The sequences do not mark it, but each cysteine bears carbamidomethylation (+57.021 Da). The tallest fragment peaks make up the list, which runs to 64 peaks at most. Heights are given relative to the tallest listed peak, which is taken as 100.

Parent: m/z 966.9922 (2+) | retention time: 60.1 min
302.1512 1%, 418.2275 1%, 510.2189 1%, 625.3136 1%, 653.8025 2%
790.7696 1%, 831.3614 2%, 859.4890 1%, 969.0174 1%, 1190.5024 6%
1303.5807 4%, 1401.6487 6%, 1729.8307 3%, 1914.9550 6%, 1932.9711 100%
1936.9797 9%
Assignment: MYNRHEMLDIVIVDGK
Posterior probability: 0.90
Modifications: none
Molecular formula: C84H137N23O25S2
Precursor mass error: +5.2 ppm
Share of listed intensity explained: 10%
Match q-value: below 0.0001
Source protein: succinate dehydrogenase (sdhA, A0A1J7BXZ7)
Position in protein: 185-200
Precursor neutral mass: 1931.970 Da
Residues whose order the peaks leave open: M1-D9, V11-I12, V13-D14, G15-K16
Fragment annotation:
  418.2275 y4
  1190.5024 b9
  1303.5807 b10
  1729.8307 b14

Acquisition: The sample originates from Flavobacterium johnsoniae. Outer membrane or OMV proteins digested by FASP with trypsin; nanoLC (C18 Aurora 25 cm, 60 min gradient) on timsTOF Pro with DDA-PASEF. Conditions of this sample: medium: CYE medium. Digest: trypsin. The instrument was timsTOF Pro.